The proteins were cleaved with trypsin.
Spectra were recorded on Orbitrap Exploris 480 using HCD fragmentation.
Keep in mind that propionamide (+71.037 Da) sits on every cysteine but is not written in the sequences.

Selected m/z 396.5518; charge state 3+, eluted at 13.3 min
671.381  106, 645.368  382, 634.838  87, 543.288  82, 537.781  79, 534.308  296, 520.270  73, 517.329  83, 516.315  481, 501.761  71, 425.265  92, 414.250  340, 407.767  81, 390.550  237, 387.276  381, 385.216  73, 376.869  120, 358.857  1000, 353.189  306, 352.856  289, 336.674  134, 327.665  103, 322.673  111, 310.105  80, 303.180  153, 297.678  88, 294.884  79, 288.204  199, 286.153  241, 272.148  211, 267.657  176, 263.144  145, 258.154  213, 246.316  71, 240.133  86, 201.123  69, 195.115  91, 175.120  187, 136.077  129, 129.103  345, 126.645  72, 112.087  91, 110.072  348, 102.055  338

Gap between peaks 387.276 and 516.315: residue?
Peak-to-peak difference 129.039; matches glutamate (E), residue mass 129.043.

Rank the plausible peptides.
REKEEEVRL (prob. 99%)

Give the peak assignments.
102.055 imm. E
112.087 imm. R-NH3
258.154 a2
263.144 b4-H2O++
272.148 b4++
286.153 b2
288.204 y2
327.665 b5-H2O++
336.674 b5++
387.276 y3
390.550 prec-H2O+++
414.250 b3
516.315 y4
520.270 b8-NH3++
543.288 b4
645.368 y5

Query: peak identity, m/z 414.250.
What appears at m/z 414.250 is b3, namely the first 3 residues (REK), charge 1+.